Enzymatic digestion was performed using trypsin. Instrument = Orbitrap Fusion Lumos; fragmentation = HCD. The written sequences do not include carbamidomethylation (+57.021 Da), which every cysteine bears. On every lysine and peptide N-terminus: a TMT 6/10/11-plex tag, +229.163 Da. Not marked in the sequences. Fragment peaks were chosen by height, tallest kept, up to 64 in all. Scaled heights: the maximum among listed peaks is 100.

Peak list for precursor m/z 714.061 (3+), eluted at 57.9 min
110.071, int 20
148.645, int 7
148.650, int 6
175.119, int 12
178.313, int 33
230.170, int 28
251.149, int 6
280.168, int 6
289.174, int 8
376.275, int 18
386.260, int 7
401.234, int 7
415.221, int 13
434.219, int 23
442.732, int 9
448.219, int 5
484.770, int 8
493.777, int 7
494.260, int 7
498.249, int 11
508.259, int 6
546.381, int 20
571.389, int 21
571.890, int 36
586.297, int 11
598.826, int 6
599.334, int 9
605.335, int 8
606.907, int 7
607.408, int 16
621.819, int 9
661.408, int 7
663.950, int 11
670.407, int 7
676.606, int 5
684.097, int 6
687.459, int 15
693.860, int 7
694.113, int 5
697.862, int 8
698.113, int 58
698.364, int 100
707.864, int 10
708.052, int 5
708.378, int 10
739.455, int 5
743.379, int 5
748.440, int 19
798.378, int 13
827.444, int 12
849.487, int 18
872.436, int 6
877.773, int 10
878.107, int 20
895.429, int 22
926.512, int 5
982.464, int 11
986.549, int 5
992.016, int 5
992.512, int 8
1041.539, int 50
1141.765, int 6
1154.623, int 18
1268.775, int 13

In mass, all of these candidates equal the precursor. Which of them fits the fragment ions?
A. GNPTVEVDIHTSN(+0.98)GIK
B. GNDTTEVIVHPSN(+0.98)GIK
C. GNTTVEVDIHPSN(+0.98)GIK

Option: A; peptide: GNPTVEVDIHTSN(+0.98)GIK.

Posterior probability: 0.99
Annotation: 110.071 [imm H], 230.170 [intact tag], 376.275 [y1+], 401.234 [b2+], 484.770 [y7-H2O++], 493.777 [y7++], 546.381 [y3+], 598.826 [y9-H2O++], 599.334 [b4+], 661.408 [y4+], 708.052 [parent-H2O+++], 708.378 [parent-NH3+++], 748.440 [y5+], 827.444 [b6+], 849.487 [y6+], 926.512 [b7+], 986.549 [y7+], 1041.539 [b8+], 1154.623 [b9+]